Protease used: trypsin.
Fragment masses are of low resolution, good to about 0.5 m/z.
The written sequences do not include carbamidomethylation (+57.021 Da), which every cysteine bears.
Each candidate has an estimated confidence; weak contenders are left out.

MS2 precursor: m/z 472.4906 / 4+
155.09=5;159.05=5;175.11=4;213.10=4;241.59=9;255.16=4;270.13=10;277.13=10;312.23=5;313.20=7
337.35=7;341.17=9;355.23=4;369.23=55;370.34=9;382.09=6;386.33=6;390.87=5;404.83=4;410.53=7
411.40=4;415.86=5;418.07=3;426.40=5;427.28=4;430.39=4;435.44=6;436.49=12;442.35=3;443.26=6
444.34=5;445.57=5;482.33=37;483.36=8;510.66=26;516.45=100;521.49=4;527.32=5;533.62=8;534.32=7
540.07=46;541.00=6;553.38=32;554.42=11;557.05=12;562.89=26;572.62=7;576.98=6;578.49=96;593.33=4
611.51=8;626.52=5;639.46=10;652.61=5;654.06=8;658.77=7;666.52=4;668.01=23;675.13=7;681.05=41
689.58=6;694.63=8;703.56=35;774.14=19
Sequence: GPDAWGFHAQGPIALGHR - 99%
Modified residues: none
Monoisotopic mass: 1885.9336 Da
Precursor mass error: -0.2 ppm
Share of listed intensity explained: 74%
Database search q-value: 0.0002
Order taken from the database: G1-P2, G6-H8, A9-G11
What each peak is: 155.09 is b2; 159.05 is immonium W; 175.11 is y1; 241.59 is y4 2+; 270.13 is b3; 277.13 is y5 2+; 312.23 is y2; 341.17 is b4; 369.23 is y3; 370.34 is y3 isotope; 482.33 is y4; 483.36 is y4 isotope; 510.66 is y10 2+; 516.45 is y14 3+; 527.32 is b5; 540.07 is y15 3+; 553.38 is y5; 554.42 is y5 isotope; 562.89 is b11 2+; 578.49 is y16 3+; 611.51 is b12 2+; 666.52 is y6; 668.01 is b13 2+; 681.05 is y13 2+; 703.56 is b14 2+; 774.14 is y14 2+